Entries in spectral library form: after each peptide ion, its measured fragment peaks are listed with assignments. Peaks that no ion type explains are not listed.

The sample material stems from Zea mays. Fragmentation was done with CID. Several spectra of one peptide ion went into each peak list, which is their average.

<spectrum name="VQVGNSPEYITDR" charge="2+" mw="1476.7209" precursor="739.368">
<mzs>228.129 327.196 384.219 391.188 481.234 498.259 504.271 568.265 585.288 617.287 625.794 667.331 680.817 681.316 689.821 730.349 730.845 796.368 893.423 980.455 1094.495 1151.517 1250.584</mzs>
<intensities>26.7 20.9 9.8 17.5 8.9 14.9 18.5 14.6 21.6 12.9 41.7 17.0 13.8 16.2 26.4 22.7 36.1 10.4 100.0 40.0 22.6 75.4 58.8</intensities>
<ion>"b_2" "b_3" "b_4" "y_3" "b_5-NH3" "b_5" "y_4" "b_6-NH3" "b_6" "y_11-NH3^2+" "y_11^2+" "y_5" "y_12-H2O^2+" "y_12-NH3^2+" "y_12^2+" "p-H2O^2+" "p-NH3^2+" "y_6" "y_7" "y_8" "y_9" "y_10" "y_11"</ion>
</spectrum>
Chance of being right: 0.99

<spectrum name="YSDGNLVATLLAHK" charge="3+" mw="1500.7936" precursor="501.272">
<mzs>284.166 285.150 287.093 322.181 355.203 374.128 435.267 468.285 537.184 581.370 622.275 632.262 633.242 650.269 682.415 735.441 753.450 852.518 965.604 966.603</mzs>
<intensities>16.5 4.6 7.2 5.9 15.6 8.5 21.7 19.3 23.7 23.6 13.9 10.3 12.3 27.7 39.2 10.3 100.0 38.5 6.2 7.3</intensities>
<ion>"y_2" "int(GNL)" "int(DGN)" "int(LAH)" "y_3" "int(SDGN)" "int(LLAH)" "y_4" "b_5" "y_5" "a_6" "b_6-H2O" "b_6-NH3" "b_6" "y_6" "y_7-H2O" "y_7" "y_8" "y_9" "y_9 M+1"</ion>
</spectrum>
Chance of being right: 0.99

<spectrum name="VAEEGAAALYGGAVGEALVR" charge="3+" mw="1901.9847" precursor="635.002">
<mzs>278.109 300.150 387.259 441.278 458.298 557.246 587.344 628.294 644.363 699.322 743.434 812.401 814.466 815.458 871.488 928.509 1073.559 1091.563</mzs>
<intensities>11.3 4.4 3.7 3.0 9.9 8.8 11.1 12.5 100.0 33.7 53.0 12.2 11.3 3.9 20.2 38.3 7.5 10.5</intensities>
<ion>"int(YGG)" "b_3" "y_3" "y_4-NH3" "y_4" "b_6" "y_5" "b_7" "y_6" "b_8" "y_7" "b_9" "y_8" "y_8 M+1" "y_9" "y_10" "y_11-H2O" "y_11"</ion>
</spectrum>
Chance of being right: 0.99